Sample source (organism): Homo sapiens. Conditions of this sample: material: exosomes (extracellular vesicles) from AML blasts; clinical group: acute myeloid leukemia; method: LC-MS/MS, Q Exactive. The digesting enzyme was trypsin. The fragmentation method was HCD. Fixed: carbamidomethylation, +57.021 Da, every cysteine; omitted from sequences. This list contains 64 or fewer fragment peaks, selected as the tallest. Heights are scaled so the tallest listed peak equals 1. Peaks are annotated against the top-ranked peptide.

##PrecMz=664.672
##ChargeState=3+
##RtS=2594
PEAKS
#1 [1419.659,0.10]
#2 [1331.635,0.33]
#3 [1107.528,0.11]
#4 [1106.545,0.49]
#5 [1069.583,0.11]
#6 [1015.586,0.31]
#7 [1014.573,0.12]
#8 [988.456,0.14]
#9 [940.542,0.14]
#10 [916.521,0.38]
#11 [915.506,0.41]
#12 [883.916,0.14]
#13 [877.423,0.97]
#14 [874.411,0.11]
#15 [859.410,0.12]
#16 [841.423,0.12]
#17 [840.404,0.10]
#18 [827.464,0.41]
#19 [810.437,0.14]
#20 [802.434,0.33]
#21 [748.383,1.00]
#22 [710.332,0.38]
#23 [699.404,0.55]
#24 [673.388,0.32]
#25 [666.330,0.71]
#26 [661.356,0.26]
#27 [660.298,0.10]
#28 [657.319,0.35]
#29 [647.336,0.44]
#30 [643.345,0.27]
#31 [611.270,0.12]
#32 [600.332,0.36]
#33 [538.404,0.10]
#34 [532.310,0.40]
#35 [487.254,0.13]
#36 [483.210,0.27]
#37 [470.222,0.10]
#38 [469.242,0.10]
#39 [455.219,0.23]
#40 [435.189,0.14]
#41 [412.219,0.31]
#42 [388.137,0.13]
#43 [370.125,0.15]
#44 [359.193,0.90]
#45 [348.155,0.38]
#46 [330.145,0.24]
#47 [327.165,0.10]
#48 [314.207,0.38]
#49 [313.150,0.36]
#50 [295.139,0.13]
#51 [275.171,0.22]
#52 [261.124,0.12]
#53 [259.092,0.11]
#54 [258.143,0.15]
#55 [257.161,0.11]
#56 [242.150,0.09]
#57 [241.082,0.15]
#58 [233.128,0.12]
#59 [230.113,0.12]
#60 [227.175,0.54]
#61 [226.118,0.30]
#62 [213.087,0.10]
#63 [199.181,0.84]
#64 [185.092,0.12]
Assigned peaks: 275.17 -> y2 +QK, 532.31 -> y5 +SAV, 647.34 -> y6 +D, 748.38 -> y7 +T, 877.42 -> y8 +E, 1331.64 -> y12, 666.33 -> y12 2+, 227.18 -> b2 +LL, 314.21 -> b3 +S, 661.36 -> b6 +PYS, 257.16 -> y2-H2O, 258.14 -> y2-NH3, 859.41 -> y8-H2O, 988.46 -> y9-NH3, 657.32 -> y12-H2O 2+, 874.41 -> y16-H2O 2+, 643.35 -> b6-H2O, 199.18 -> a2, 185.09 -> internal SP, 226.12 -> internal PQ, 230.11 -> internal QT, 233.13 -> internal PY-CO, 261.12 -> internal PY, 295.14 -> internal SPQ-H2O, 313.15 -> internal SPQ, 327.17 -> internal PQT, 330.15 -> internal SPY-H2O, 348.16 -> internal SPY, 435.19 -> internal SPYS
Possible identities:
- LLSPYSPQTQETDSAVQK	99%
Modified residues: none; Chemical formula: C86H138N22O32; Calculated mass: 1990.9848 Da; Bond coverage: 8 of 17; Source protein: Disco-interacting protein 2 homolog B (DIP2B, Q9P265); Location: 48-65; Residues the ladder does not order: P4-S6, P7-Q10, S14-V16, Q17-K18